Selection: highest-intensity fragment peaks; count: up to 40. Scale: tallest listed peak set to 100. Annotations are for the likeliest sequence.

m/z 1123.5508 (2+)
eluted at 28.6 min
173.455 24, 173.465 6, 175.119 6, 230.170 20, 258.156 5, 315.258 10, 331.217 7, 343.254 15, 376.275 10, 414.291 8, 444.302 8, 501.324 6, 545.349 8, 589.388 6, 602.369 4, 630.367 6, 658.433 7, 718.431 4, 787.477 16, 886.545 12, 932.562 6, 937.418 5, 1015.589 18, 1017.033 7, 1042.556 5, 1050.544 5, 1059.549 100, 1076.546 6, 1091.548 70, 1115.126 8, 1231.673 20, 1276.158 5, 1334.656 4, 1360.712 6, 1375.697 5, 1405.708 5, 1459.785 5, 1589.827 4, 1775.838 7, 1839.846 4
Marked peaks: 175.119 y1, 343.254 b1, 414.291 b2, 501.324 b3, 630.367 b4, 258.156 y2-CH4SO, 1042.556 y10-CH4SO, 1334.656 y12-CH4SO, 1839.846 y17-CH4SO, 1076.546 b8-CH4SO, 1375.697 b11-CH4SO, 1589.827 b13-CH4SO, 315.258 a1, 602.369 a4, 1091.548 parent-CH4SO++, 230.170 tag ion
First choice: [TMT6plex]-IASEM[Oxidation]AYEAVELTAAEM[Oxidation]R, 0.90
Formula: C92[13C]4H157N22[15N]O34S2 | Calculated monoisotopic mass: 2245.0809 Da | Precursor error: +2.7 ppm | Intensity explained: 37% | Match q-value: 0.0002 | From protein: A-kinase anchor protein 4 (AKAP4, Q5JQC9) | Location: 270-287 | Organism: Homo sapiens | Neutral mass: 2245.087 Da
Probable second peptide in the scan: [TMT6plex]-TITLEVEPSDTIENVK[TMT6plex] (2+, m/z 1123.63): 376.275 y1, 444.302 b2, 545.349 b3, 589.388 y3, 658.433 b4, 718.431 y4, 787.477 b5, 886.545 b6, 932.562 y6, 1015.589 b7, 1231.673 y9, 1360.712 y10, 1459.785 y11

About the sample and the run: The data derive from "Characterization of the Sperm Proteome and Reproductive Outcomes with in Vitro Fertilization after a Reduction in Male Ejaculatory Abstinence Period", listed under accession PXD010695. Source organism: Homo sapiens. The sample: material: sperm from semen; clinical group: normal. Enzyme used for proteolysis: trypsin. The measurements used Orbitrap Fusion as the mass spectrometer and HCD for fragmentation.